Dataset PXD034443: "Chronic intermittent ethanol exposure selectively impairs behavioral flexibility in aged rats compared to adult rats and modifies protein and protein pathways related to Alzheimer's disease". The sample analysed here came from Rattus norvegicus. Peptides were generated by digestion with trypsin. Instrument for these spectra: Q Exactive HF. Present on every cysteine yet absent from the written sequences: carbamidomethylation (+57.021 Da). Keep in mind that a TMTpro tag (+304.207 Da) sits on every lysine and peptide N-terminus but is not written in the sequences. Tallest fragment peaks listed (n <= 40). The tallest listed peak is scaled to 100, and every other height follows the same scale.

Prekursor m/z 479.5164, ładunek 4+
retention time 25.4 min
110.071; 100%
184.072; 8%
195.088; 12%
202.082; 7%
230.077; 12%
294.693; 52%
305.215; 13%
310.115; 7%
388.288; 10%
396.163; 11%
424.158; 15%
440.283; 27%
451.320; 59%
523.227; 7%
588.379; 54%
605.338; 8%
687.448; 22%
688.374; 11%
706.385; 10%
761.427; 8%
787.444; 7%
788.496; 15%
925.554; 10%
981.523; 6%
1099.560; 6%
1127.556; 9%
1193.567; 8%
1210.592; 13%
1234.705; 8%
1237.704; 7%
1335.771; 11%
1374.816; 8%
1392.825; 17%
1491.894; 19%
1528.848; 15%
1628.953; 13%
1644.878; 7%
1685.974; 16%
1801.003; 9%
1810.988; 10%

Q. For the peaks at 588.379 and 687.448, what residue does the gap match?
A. A difference of 99.069 is observed; it matches valine (V), residue mass 99.068.

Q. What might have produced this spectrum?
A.
* NDGHVYHTVHK (99%)

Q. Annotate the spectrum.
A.
451.32	y1+
588.38	y2+
294.69	y2++
687.45	y3+
788.50	y4+
925.55	y5+
1127.56	b7+
1210.59	b8-H2O+
1099.56	a7+
195.09	internal-GH
310.12	internal-DGH
110.07	H immonium
305.22	whole tag